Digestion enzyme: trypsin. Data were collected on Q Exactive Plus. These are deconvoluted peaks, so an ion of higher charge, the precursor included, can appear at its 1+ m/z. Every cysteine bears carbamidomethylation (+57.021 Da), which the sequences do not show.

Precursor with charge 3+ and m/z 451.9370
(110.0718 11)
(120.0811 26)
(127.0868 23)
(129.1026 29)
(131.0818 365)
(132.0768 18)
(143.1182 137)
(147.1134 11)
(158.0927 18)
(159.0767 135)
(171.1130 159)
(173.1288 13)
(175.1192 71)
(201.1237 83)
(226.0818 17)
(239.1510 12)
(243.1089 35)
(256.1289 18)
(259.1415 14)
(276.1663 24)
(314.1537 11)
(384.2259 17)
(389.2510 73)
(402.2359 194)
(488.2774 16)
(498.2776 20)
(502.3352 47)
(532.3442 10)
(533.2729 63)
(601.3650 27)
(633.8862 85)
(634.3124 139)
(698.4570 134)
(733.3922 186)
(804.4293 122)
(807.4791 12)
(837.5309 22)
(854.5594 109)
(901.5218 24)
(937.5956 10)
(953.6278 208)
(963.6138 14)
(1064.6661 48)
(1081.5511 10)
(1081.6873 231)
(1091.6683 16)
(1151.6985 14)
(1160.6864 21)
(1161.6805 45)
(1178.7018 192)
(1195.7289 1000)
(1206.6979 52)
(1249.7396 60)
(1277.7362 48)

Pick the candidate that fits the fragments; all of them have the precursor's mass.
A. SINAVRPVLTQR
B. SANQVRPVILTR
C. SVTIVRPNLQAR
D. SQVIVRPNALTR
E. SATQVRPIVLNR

Answer: B, SANQVRPVILTR. Looking at matched b and y ions, we get 3 for A, 11 for B, 2 for C, 4 for D and 4 for E.

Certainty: very strong
Fragment matches:
131.0818	a2
158.0927	y1-17
159.0767	b2
175.1192	y1
243.1089	NQ internal
259.1415	y2-17
276.1663	y2
389.2510	y3
498.2776	NQVR internal
502.3352	y4
532.3442	y9-18^2+
633.8862	y11^2+
698.4570	y6
837.5309	y7-17
854.5594	y7
953.6278	y8
1064.6661	y9-17
1081.6873	y9
1161.6805	b11-18
1178.7018	y10-17
1195.7289	y10
1249.7396	y11-17